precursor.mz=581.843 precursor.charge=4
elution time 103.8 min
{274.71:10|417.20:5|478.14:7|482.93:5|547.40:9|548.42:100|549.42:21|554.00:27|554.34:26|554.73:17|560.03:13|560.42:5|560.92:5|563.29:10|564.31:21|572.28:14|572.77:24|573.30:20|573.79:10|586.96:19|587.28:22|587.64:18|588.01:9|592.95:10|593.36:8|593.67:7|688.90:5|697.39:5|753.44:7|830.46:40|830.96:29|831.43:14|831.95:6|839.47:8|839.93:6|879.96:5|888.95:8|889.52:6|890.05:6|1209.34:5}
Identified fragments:
m/z 548.42: y2
m/z 830.46: b13-H2O++
m/z 549.42: y2 isotope
m/z 560.03: b13+++
m/z 274.71: y2++
m/z 839.47: b13++
m/z 888.95: b14++
m/z 753.44: b11++
m/z 879.96: b14-H2O++
m/z 688.90: b10++
Sequence: HGAK(itraq8)LLYAFAEATVPK(itraq8)
Confidence: 0.35
Alternatives: none found

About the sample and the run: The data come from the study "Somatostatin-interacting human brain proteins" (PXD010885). The sample was prepared from Homo sapiens. Affinity capture interactome study identifying human brain proteins that bind somatostatin. Biotinylated SST28, SST14 and a truncated control peptide (SST14Δ7–10) were used as baits on streptavidin beads with frontal lobe extracts from three non-dementia brains; eluates were iTRAQ 8-plex labelled and pooled for relative quantitation. The sample: material: brain frontal lobe extract; clinical group: non-dementia postmortem; extract: streptavidin affinity capture eluate with biotinylated somatostatin peptide baits; mixed baits: SST28, SST14, SST14Δ7–10 control. For digestion, trypsin was used. Instrument: Orbitrap Fusion ETD; fragmentation: CID. Expect fragment mass errors of up to 0.5 m/z.